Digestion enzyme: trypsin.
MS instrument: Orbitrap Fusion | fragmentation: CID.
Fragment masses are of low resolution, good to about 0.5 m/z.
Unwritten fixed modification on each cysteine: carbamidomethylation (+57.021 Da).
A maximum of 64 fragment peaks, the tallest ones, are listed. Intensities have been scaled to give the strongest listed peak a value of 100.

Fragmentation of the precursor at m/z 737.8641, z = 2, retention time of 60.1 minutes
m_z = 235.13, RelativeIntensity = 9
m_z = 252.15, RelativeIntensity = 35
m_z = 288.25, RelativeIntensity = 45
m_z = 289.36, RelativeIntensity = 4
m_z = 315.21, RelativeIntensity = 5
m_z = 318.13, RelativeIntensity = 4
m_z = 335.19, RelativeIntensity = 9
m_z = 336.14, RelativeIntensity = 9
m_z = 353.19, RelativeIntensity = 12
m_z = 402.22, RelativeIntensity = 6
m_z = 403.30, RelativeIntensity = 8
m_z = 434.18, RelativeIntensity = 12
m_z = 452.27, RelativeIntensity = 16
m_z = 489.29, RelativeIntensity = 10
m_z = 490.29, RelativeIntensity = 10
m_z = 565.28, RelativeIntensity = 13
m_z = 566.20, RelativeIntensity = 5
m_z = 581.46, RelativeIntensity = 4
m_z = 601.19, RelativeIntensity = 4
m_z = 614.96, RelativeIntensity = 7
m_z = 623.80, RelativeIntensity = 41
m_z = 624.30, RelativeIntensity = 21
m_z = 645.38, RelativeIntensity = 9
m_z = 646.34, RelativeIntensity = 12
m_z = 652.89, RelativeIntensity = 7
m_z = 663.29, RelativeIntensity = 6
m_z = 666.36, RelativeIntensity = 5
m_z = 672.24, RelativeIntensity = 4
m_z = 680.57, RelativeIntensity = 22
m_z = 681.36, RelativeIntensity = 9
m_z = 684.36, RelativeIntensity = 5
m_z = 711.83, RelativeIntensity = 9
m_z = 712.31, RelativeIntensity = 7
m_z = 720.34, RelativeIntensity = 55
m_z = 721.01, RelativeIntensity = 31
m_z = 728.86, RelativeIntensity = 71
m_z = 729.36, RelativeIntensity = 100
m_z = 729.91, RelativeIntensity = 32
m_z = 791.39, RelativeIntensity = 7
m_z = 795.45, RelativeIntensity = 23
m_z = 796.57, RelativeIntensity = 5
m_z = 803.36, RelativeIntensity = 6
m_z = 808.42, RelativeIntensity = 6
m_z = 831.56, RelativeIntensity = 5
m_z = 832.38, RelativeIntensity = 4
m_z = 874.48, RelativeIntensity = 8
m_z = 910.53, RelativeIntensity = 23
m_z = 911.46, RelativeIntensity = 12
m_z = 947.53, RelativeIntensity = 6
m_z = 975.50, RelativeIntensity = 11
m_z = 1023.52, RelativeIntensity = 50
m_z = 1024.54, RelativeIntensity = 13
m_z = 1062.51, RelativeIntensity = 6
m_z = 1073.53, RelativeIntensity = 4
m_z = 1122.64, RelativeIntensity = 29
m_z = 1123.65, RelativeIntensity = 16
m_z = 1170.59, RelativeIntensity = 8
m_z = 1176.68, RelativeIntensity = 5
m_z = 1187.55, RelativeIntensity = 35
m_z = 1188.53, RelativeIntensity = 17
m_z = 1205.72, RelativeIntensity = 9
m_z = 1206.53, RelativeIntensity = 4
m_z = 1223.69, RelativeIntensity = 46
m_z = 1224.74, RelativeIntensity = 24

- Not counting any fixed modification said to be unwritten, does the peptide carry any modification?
  None to report.

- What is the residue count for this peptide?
  A total of 12 residues.

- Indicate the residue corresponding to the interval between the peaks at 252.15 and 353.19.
  The residue mass of threonine (T) is 101.05, which matches the gap of 101.04.

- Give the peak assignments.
  235.13 (b2-NH3); 252.15 (b2); 288.25 (y2); 335.19 (b3-H2O); 353.19 (b3); 403.30 (y3); 434.18 (b4-H2O); 452.27 (b4); 565.28 (b5); 663.29 (b6-NH3); 729.36 (parent-H2O^2+); 791.39 (b7-NH3); 795.45 (y6); 796.57 (y6 isotope); 808.42 (b7); 910.53 (y7); 911.46 (y7 isotope); 1023.52 (y8); 1024.54 (y8 isotope); 1122.64 (y9); 1123.65 (y9 isotope); 1170.59 (b10-NH3); 1187.55 (b10); 1188.53 (b10 isotope); 1205.72 (y10-H2O); 1206.53 (y10-H2O isotope); 1223.69 (y10); 1224.74 (y10 isotope)

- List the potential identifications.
  NHTVLDQTYDLR - 99%

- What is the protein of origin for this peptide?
  glutathione transferase (AB1Y20_009985, A0AB34K642), residues 96 to 107; the same sequence is also encoded elsewhere (other genes: 1).

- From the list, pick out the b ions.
  b2, b3, b4, b5, b7 and b10.